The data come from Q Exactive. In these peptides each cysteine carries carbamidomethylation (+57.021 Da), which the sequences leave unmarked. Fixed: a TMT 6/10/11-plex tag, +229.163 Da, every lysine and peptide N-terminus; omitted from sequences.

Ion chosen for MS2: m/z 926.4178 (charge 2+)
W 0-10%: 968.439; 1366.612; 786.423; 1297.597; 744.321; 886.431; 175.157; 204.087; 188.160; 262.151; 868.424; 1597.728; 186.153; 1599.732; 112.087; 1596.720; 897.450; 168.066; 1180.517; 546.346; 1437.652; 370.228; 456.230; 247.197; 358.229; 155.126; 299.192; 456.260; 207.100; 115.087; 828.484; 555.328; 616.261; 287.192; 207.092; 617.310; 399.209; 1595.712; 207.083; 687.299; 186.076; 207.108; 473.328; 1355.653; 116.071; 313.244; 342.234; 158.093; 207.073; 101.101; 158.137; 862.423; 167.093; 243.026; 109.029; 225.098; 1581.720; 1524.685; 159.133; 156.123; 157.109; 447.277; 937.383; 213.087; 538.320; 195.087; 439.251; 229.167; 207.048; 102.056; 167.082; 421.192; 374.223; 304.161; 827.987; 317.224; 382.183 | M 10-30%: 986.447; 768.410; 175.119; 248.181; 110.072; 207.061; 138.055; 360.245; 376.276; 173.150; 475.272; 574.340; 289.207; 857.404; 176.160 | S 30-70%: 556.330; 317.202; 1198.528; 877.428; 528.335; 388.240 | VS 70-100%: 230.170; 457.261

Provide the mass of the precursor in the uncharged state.
In daltons, 1850.821, from (m/z − 1.00728) × 2.

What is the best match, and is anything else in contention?
SAS[+79.9663]VPDELGACGHSR
Confidence: 0.99

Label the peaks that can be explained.
ion	m/z
y1	175.12
y2	262.15
y3	399.21
y4	456.23
y5	616.26
y6	687.30
y7	744.32
y8	857.40
y9	986.45
y11	1198.53
y12	1297.60
b1	317.20
b2	388.24
y1-H2O	157.11
y1-NH3	158.09
y3-NH3	382.18
y9-H2O	968.44
y11-H2O	1180.52
y13-H3PO4	1366.61
y14-H3PO4	1437.65
b2-H2O	370.23
b3-H3PO4	457.26
b4-H3PO4	556.33
b6-H3PO4	768.41
b7-H3PO4	897.45
b12-H3PO4	1355.65
a1	289.21
a2	360.25
p-H3PO4^2	877.43
internal GH-CO	167.09
internal GH	195.09
internal HS-H2O	207.09
internal PD	213.09
internal HS	225.10
immonium E	102.06
immonium H	110.07
immonium R-NH3	112.09
intact tag	230.17

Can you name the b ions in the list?
b1 and b2.

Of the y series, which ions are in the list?
y1, y2, y3, y4, y5, y6, y7, y8, y9, y11 and y12.